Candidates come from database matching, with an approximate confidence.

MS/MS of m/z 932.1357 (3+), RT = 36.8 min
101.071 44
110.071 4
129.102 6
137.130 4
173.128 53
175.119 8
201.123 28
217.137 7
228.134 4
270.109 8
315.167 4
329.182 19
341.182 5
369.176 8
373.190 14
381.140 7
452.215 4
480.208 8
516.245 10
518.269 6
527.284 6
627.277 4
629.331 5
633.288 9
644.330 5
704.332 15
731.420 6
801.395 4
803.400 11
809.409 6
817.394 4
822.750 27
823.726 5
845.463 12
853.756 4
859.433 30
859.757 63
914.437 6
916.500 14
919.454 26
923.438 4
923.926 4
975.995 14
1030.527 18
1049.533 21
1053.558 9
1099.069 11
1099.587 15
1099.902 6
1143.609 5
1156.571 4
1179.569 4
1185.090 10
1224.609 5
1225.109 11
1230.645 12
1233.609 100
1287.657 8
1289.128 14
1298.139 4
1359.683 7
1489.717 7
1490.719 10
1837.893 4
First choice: TVQPGDVFIGYKSDSFHANGWSLIR
ID confidence: near certain, 99%
Chemical formula: C128H188N34O37 | Calculated monoisotopic mass: 2793.3875 Da | Precursor error: -0.8 ppm | Bonds covered: 16 of 24 | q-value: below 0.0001 | From protein: Phosphoribosylformylglycinamidine cyclo-ligase (Amuc_0457, B2UNI3)
Marked peaks: {"101.071": "imm. Q", "110.071": "imm. H", "173.128": "a2+", "175.119": "y1+", "201.123": "b2+", "228.134": "int VQ", "270.109": "int PGD", "329.182": "b3+", "369.176": "int PGDV", "516.245": "int PGDVF", "527.284": "y9++", "629.331": "int PGDVFI", "644.330": "y11++", "731.420": "y6+", "809.409": "y14++", "822.750": "y22+++", "845.463": "y7+", "916.500": "y8+", "919.454": "y16++", "975.995": "y17++", "1049.533": "y18++", "1053.558": "y9+", "1099.069": "y19++", "1156.571": "y20++", "1185.090": "y21++", "1224.609": "y22-H2O++", "1225.109": "y22-NH3++", "1233.609": "y22++", "1287.657": "y11+", "1289.128": "y23-NH3++", "1489.717": "y13+", "1490.719": "b14-NH3+", "1837.893": "y16+"}
Likely also present: MIQMESLVQVADNTGAR, 2+, precursor 931.96. Ions: b3+ 373.190, y5+ 518.269, y7+ 704.332, y8+ 803.400, y10+ 1030.527, y11+ 1143.609, y12+ 1230.645, y13+ 1359.683

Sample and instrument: The sample was obtained from Akkermansia muciniphila ATCC BAA-835. The sample: strain: MucT (ATCC BAA-835); material: cells; medium: basal medium; treatment: vehicle control; time: 21 h. Cleaved with trypsin. MS2 spectra: HCD, acquired on Orbitrap Exploris 480.